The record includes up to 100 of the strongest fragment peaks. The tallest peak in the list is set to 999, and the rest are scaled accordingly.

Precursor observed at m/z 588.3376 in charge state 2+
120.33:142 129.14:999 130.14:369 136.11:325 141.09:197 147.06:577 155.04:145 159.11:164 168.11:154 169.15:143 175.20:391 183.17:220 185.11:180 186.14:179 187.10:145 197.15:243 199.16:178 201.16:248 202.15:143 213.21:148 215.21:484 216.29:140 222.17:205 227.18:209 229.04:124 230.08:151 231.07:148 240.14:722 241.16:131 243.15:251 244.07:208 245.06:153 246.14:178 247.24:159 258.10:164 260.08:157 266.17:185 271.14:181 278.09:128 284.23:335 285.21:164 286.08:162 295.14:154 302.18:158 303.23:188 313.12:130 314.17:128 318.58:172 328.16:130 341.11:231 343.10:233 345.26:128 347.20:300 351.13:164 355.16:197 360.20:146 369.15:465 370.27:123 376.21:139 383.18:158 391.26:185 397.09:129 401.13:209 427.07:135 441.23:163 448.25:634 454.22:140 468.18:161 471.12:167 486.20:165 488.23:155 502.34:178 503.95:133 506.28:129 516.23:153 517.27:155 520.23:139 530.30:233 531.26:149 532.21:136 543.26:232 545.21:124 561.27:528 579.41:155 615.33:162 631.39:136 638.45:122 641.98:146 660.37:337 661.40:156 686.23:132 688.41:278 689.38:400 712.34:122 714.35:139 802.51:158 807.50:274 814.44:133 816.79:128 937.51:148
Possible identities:
1) [Ammonia-loss]-QKEFVITSLK - firm, 99%
Modifications: ammonia loss on the N-terminus | Precursor mass error: +0.7 ppm | Organism: Mus musculus | Precursor neutral mass: 1174.661 Da
Assignments: y1-18 at 129.14, b2 at 240.14, y4 at 448.25, y1 at 147.06, y5 at 561.27, b3 at 369.15, y6 at 660.37, y3 at 347.20, y7 at 807.50, y2-17 at 243.15, a3 at 341.11, b2-18 at 222.17, b3-18 at 351.13, b5 at 615.33, y2 at 260.08, y6 M+1 at 661.40, a4 at 488.23, p-18(2+) at 579.41, b4 at 516.23, b3 M+1 at 370.27

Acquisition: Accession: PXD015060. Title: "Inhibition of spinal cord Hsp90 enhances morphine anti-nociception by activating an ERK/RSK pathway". This sample is of Mus musculus origin. The instrument used was Orbitrap Fusion Lumos. Fragment masses are of low resolution, good to about 0.5 m/z.